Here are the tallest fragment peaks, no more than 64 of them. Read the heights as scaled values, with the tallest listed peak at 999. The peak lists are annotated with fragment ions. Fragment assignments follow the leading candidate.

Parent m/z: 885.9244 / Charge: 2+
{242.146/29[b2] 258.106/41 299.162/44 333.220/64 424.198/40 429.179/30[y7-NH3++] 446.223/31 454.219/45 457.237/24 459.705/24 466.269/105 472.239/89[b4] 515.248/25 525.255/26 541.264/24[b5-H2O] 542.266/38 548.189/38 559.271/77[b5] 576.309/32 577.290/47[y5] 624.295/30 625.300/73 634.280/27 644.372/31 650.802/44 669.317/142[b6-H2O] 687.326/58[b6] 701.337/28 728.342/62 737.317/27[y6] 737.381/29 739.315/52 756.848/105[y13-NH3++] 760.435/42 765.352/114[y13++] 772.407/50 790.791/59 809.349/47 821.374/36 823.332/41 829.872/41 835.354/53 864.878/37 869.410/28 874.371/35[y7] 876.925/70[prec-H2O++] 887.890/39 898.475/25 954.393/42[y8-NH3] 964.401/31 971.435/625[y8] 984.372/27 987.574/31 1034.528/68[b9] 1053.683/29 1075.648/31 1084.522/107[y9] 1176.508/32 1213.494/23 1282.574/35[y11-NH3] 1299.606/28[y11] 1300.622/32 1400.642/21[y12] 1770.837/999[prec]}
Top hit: LQETSQLPHC(+57.02)SDVTR
P(correct): 0.99
Other possibilities: n/a
PTMs: carbamidomethylation on C10
Chemical formula: C72H119N23O27S
Precursor error: -1.4 ppm
Backbone bonds with an ion: 9 of 14
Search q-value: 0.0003
Protein: Fibrous sheath-interacting protein 2 (Fsip2, A2ARZ3)
Residues: 169-183
Species: Mus musculus
Observed mass: 1769.834 Da
Residues whose order the peaks leave open: L1-Q2, S11-R15

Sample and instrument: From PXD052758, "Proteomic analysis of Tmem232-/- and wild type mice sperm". The sample derives from Mus musculus. Protease for the digest: trypsin. The instrument used was timsTOF Pro. Peaks come from MaxQuant's processed lists, in which most multiply charged fragments are given as 1+.